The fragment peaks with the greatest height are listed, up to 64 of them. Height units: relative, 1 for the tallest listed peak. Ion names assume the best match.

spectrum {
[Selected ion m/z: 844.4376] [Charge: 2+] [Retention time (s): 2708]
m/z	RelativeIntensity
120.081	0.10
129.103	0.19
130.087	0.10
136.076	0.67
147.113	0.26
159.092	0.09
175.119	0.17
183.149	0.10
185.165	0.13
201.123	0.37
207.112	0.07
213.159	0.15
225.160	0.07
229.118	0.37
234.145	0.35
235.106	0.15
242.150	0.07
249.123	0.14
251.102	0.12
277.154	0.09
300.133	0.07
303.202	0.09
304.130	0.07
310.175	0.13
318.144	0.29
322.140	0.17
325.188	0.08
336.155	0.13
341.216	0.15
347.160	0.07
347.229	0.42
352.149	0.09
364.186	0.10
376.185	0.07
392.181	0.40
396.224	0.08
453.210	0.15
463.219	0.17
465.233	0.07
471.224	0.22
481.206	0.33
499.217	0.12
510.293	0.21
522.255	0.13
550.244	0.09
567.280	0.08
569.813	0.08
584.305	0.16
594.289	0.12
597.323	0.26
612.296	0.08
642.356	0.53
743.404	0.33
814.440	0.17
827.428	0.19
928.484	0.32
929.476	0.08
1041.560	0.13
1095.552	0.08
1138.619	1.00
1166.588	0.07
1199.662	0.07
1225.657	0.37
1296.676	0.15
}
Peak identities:
136.076 → imm. Y
175.119 → y(1)
201.123 → a(2)
207.112 → int(YA-CO)
229.118 → b(2)
235.106 → int(YA)
242.150 → int(QL)
277.154 → int(IY)
304.130 → int(YAS-H2O)
322.140 → int(YAS)
325.188 → int(PLN)
364.186 → a(3)
392.181 → b(3)
396.224 → int(PLNA)
463.219 → b(4)
522.255 → a(5)
550.244 → b(5)
569.813 → y(10)^2
642.356 → y(5)
743.404 → y(6)
814.440 → y(7)
928.484 → y(8)
1041.560 → y(9)
1138.619 → y(10)
1225.657 → y(11)
1296.676 → y(12)
Candidate peptides:
1. DIYASPLNATPEQLR, probability 0.99
Neutral mass: 1686.861 Da; Stretches of unproven order: D1-I2, P11-L14

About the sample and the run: Proteolytic enzyme: trypsin. Mass spectrometer Q Exactive, fragmentation HCD.